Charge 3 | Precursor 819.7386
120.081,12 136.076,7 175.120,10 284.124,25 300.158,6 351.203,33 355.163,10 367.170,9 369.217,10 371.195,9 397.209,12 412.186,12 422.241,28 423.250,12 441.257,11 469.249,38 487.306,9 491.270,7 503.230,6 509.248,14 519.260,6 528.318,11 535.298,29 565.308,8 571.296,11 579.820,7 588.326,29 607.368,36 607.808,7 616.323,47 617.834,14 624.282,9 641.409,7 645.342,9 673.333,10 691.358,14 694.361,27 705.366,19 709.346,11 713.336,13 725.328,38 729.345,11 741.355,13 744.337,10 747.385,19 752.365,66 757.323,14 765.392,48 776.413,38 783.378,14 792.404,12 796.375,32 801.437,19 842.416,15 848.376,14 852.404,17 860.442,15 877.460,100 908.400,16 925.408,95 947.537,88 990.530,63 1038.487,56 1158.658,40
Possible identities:
- GHTAVVEALLDAGANIEATDNYGR: fairly high, 90%
Molecular formula: C104H165N31O38
Calculated mass: 2456.1932 Da
Share of listed intensity explained: 25%
Bond coverage: 11 of 23
Source protein: Ankyrin repeat domain-containing protein (BN1205_070630, B9QLU1)
Measured neutral mass: 2456.194 Da
Residues whose order the peaks leave open: G1-A4, L9-G13, A14-N15, E17-A18, N21-G23
Fragment ions: 136.076 -> imm(Y), 175.120 -> y1, 300.158 -> int. VEA, 367.170 -> b4, 509.248 -> y4, 565.308 -> b6, 617.834 -> b13^2, 624.282 -> y5, 694.361 -> b7, 725.328 -> y6, 747.385 -> b8-H2O, 765.392 -> b8, 925.408 -> y8, 1038.487 -> y9

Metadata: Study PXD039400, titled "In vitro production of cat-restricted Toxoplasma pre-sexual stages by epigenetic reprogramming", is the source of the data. Species in the dataset: Homo sapiens and Toxoplasma gondii RH. Recorded for this sample: strain: RH AP2XII-1 mAID / AP2XI-2 mAID; material: infected human foreskin fibroblast cells; genotype: AP2XII-1 and AP2XI-2 conditional double knockdown (auxin-inducible degron); treatment: indole-3-acetic acid (AP2 depletion); time: 48 h; medium: DMEM with 10% fetal bovine serum. Digestion protease: trypsin. Measurements were performed with Q Exactive HF as the instrument.